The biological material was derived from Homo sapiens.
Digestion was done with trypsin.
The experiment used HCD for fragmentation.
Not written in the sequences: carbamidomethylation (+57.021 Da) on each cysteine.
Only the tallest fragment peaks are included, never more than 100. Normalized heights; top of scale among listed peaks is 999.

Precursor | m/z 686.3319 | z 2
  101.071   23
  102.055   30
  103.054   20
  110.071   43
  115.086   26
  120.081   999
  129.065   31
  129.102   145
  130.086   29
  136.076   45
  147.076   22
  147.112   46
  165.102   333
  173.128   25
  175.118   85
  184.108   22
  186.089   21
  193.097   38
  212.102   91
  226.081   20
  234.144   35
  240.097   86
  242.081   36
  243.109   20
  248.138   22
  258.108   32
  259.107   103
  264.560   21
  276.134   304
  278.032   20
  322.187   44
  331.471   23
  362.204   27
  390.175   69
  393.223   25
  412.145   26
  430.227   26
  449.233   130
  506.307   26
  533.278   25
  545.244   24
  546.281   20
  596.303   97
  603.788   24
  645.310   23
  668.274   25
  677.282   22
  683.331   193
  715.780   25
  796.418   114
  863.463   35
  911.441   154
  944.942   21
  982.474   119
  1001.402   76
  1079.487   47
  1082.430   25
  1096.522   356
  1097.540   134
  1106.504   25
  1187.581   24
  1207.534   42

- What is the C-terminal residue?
  Lysine, written K.

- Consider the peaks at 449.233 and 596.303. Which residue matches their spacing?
  The gap equals 147.070 and corresponds to phenylalanine (F), which has a residue mass of 147.068.

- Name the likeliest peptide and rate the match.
  FQNAN[Deamidated]LSFSQSK (99%)

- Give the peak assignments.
  120.081 [imm F], 1096.522 [y10], 276.134 [b2], 683.331 [y6], 911.441 [y8], 129.102 [y1-H2O], 449.233 [y4], 982.474 [y9], 796.418 [y7], 259.107 [b2-NH3], 596.303 [y5], 390.175 [b3], 1079.487 [y10-NH3], 147.112 [y1], 1207.534 [b11-H2O], 234.144 [y2], 130.086 [y1-NH3], 362.204 [y3], 603.788 [y11-H2O++], 101.071 [imm Q], 248.138 [a2], 243.109 [int. QN]

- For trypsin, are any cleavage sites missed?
  Zero.

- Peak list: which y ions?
  y1, y2, y3, y4, y5, y6, y7, y8, y9 and y10.

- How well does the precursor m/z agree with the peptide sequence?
  The mass error is +1.9 ppm, as the calculated m/z is 686.3306.

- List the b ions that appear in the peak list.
  b2 and b3.